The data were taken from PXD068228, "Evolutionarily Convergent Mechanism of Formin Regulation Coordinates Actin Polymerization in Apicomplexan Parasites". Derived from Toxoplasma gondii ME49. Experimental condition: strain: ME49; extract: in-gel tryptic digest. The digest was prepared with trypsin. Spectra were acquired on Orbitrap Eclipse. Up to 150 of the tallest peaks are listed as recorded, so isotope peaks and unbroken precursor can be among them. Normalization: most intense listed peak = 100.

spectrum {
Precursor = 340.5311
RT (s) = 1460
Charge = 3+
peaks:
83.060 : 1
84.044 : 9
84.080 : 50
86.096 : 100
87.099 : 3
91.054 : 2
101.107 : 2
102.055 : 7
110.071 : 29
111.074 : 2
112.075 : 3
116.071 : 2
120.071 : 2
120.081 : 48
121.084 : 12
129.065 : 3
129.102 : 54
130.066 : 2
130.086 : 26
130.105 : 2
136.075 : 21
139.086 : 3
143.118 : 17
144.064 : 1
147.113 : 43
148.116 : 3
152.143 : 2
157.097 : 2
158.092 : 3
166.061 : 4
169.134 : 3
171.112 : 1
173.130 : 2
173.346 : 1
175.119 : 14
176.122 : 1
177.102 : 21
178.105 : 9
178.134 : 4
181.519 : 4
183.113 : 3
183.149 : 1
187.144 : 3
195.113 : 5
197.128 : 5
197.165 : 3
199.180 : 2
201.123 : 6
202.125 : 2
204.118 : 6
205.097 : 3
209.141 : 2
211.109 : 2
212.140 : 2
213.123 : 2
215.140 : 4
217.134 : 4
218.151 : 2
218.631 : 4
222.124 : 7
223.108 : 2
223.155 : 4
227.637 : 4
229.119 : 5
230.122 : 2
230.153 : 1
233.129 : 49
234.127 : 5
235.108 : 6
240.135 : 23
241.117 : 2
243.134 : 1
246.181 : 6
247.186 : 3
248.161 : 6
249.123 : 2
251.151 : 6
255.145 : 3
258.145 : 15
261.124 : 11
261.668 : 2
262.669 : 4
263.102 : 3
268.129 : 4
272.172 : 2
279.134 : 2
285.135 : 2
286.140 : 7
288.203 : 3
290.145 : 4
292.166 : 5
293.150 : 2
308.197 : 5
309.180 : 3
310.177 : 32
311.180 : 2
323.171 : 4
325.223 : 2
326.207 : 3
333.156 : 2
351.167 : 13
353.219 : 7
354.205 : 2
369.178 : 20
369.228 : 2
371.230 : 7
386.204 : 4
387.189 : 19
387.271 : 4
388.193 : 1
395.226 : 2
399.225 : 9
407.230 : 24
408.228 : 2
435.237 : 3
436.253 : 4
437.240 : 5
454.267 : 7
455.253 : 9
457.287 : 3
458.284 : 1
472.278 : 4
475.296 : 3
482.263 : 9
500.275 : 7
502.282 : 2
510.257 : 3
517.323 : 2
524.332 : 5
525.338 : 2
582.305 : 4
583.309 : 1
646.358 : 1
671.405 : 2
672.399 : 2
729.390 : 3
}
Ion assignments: 147.113 [y(1) +K] | 310.177 [y(2) +Y] | 407.230 [y(3) +P] | 204.118 [y(3)^2] | 258.145 [b(2) +EK] | 387.189 [b(3) +E] | 500.275 [b(4) +I] | 437.240 [b(7)^2 +LPY] | 129.102 [y(1)-18] | 130.086 [y(1)-17] | 292.166 [y(2)-18] | 293.150 [y(2)-17] | 240.135 [b(2)-18] | 241.117 [b(2)-17] | 369.178 [b(3)-18] | 482.263 [b(4)-18] | 102.055 [a(1)] | 230.153 [a(2)] | 472.278 [a(4)] | 353.219 [int(KEI-18)] | 371.230 [int(KEI)] | 84.044 [imm(E-18)] | 84.080 [imm(K-17)] | 86.096 [imm(L/I)] | 101.107 [imm(K)] | 136.075 [imm(Y)] | 87.099 [imm(L/I) M+1] | 130.105 [y(1)-18 M+1] | 148.116 [y(1) M+1] | 311.180 [y(2) M+1] | 388.193 [b(3) M+1]
Sequence: EKEILPYK
ID confidence: very high, 99%
PTMs: none; Monoisotopic mass: 1018.5699 Da; Matched intensity: 50%; Bond coverage: 6 of 7; Protein: Heat shock protein (TGME49_251780, A0A125YYP6); Location: 190-197; Protein's organism: Toxoplasma gondii; Precursor neutral mass: 1018.571 Da; Stretches of unproven order: E1-K2